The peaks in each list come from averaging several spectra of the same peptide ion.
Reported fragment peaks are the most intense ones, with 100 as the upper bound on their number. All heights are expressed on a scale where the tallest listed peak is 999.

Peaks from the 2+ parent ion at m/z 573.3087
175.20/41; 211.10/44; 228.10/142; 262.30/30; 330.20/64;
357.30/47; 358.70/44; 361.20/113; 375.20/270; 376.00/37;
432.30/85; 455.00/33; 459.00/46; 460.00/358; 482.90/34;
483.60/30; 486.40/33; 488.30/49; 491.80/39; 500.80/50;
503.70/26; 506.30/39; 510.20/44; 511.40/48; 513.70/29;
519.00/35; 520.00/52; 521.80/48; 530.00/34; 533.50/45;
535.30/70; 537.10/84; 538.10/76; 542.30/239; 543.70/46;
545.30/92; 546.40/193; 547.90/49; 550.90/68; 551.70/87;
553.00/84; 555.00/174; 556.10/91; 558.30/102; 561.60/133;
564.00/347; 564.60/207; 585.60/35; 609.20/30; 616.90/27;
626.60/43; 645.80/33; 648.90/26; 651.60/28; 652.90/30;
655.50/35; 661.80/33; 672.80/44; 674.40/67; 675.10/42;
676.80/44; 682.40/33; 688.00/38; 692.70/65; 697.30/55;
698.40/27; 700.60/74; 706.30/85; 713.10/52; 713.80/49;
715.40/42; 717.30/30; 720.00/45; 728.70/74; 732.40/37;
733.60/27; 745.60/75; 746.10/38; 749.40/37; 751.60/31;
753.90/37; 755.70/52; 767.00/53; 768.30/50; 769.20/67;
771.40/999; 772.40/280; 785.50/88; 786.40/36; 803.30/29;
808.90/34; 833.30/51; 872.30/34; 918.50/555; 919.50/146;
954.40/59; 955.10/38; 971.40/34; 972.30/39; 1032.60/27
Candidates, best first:
* INFPELAWR [99%]
Elemental formula: C55H80N14O13; Share of listed intensity explained: 45%; Bonds covered: 8 of 8; Source protein: Pentatricopeptide repeat-containing protein 6, mitochondrial (ppr6, Q9USP3); Protein positions: 301-309; Protein's organism: Schizosaccharomyces pombe; Order taken from the database: none
Matched peaks:
175.20	y1
361.20	y2
432.30	y3
545.30	y4
674.40	y5
771.40	y6
918.50	y7
460.00	y7^2+
1032.60	y8
228.10	b2
375.20	b3
785.50	b7
971.40	b8
211.10	b2-NH3
564.00	precursor-H2O^2+
772.40	y6 M+1
786.40	b7 M+1
919.50	y7 M+1

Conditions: The sample was taken from Schizosaccharomyces pombe. Fragmented by CID. MS2 resolution: low (0.5 m/z tolerance).